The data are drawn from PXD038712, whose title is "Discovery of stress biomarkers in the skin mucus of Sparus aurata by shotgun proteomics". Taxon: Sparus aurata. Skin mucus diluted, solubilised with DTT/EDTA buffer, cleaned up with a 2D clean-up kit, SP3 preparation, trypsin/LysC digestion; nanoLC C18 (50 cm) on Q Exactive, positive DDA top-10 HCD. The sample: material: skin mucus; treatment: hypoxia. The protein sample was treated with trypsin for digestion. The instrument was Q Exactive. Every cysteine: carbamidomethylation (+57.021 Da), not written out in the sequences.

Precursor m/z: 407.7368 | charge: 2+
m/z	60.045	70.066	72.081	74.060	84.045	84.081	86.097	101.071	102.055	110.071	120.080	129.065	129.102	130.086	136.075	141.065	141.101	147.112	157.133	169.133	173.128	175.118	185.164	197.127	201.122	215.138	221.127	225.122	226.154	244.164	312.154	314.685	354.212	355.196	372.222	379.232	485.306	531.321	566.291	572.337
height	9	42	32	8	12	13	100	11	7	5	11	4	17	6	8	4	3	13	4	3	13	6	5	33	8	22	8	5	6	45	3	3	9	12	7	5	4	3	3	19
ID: ELSLQPK
Confidence in the match: 99%
PTMs: none
Share of listed intensity explained: 72%
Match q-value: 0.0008
Protein match: Glycine--tRNA ligase (GARS1, A0A671WH87)
Protein positions: 127-133
Protein's organism: Sparus aurata
Precursor neutral mass: 813.459 Da
Residues the ladder does not order: E1-L2
Matched peaks: 60.045: immonium S | 70.066: immonium P | 84.045: immonium E-H2O | 84.081: immonium K-NH3 | 86.097: immonium L/I | 101.071: immonium Q | 102.055: a1 | 129.102: y1-H2O | 130.086: y1-NH3 | 147.112: y1 | 173.128: internal LS-CO | 201.122: internal LS | 215.138: a2 | 225.122: b2-H2O | 226.154: y2-H2O | 244.164: y2 | 312.154: b3-H2O | 354.212: y3-H2O | 355.196: y3-NH3 | 372.222: y3 | 485.306: y4 | 572.337: y5